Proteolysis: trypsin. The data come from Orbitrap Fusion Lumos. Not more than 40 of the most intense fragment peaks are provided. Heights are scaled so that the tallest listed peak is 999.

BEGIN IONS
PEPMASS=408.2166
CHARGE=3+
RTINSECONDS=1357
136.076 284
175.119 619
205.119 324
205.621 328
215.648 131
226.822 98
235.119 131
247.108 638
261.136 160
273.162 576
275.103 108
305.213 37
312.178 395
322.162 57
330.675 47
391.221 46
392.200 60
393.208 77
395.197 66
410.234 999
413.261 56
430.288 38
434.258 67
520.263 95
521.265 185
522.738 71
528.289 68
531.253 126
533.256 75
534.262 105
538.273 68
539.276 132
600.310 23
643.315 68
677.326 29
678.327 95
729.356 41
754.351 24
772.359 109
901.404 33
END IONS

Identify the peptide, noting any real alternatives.
1) (tmtpro)-EEDDRVR (confidence 99%)

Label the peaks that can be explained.
175.12  y1
215.65  y3++
273.16  y4++
305.21  whole tag
322.16  y5-NH3++
330.68  y5++
395.20  y6++
413.26  y3-NH3
430.29  y3
434.26  b1
528.29  y4-NH3
643.32  y5-NH3
678.33  b3
772.36  y6-NH3